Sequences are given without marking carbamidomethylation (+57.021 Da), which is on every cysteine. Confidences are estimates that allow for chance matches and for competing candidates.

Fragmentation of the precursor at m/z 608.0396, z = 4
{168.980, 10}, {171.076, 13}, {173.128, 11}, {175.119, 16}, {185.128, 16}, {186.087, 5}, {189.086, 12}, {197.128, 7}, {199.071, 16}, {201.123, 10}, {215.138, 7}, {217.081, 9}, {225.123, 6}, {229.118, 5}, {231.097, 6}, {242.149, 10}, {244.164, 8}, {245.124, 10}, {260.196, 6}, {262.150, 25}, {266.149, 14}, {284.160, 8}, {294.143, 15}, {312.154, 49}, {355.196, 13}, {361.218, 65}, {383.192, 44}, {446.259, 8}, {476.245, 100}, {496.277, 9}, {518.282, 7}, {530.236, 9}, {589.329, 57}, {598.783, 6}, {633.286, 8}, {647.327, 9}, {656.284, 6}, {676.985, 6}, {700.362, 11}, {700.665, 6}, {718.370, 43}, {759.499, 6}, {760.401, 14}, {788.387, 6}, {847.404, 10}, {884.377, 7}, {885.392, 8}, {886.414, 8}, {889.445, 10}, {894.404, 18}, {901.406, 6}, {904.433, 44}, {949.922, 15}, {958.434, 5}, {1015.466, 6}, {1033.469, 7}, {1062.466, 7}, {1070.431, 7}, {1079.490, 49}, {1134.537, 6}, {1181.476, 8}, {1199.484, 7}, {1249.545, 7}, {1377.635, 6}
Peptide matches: {"ESLALQGSHEKDTEGEELDVSR": "99%"}
Modified residues: none; Monoisotopic mass: 2428.1354 Da; Mass error: -2.5 ppm; Intensity explained: 68%; Bonds covered: 15 of 21; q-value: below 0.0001; Precursor neutral mass: 2428.129 Da
Peak labels: 173.13: int(SL-CO); 175.12: y1; 185.13: int(LA); 186.09: int(QG); 189.09: a2; 199.07: b2-H2O; 201.12: int(SL); 217.08: b2; 229.12: int(LD); 231.10: int(TE); 242.15: int(LQ); 245.12: y2-NH3; 262.15: y2; 312.15: b3-H2O; 361.22: y3; 383.19: b4-H2O; 476.25: y4; 496.28: b5-H2O; 589.33: y5; 676.99: y18(3+); 700.36: y6-H2O; 700.67: y19(3+); 718.37: y6; 885.39: y16-H2O(2+); 894.40: y16(2+); 904.43: y8; 949.92: y17-NH3(2+); 958.43: y17(2+); 1015.47: y9-H2O; 1033.47: y9; 1249.55: y11; 1377.64: y12

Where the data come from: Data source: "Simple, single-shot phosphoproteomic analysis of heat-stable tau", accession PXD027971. Species in the dataset: Macaca mulatta and Rattus norvegicus. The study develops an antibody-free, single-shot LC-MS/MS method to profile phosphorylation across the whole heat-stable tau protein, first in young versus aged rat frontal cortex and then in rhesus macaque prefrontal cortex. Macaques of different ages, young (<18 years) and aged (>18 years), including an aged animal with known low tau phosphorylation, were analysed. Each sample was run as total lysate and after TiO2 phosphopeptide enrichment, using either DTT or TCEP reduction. Sample conditions: material: dorsolateral prefrontal cortex; time: 19.5 years of age; age group: aged, low tau phosphorylation; extract: heat-stable fraction, total lysate (unenriched). Proteins were digested with trypsin. Note that the instrument was Q Exactive.